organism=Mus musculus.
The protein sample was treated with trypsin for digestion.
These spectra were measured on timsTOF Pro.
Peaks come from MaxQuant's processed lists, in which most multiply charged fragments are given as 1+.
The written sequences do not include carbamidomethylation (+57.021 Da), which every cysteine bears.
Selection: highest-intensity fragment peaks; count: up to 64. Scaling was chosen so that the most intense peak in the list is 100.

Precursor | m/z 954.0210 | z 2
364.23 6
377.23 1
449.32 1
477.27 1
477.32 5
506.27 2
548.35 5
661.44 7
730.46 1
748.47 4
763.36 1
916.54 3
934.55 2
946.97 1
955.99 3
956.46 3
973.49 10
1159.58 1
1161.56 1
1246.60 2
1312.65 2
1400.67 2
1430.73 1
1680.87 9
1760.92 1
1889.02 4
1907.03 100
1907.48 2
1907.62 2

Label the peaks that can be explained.
364.23 b3
449.32 a4
477.32 b4
548.35 b5
661.44 b6
730.46 b7-H2O
748.47 b7
763.36 y7
916.54 b8-H2O
934.55 b8
956.46 y9-NH3
973.49 y9
1159.58 y10
1246.60 y11
1430.73 y13
1680.87 y15
1760.92 b16
1907.03 prec

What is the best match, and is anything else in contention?
LLHIALSWPITSANNEK
Estimated probability: 99%

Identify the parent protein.
Zinc finger, MYM domain containing 1 (Zmym1, Q3TJB1), residues 910 to 926.

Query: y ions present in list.
y7, y9, y10, y11, y13 and y15.

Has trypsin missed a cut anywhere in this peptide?
None were missed.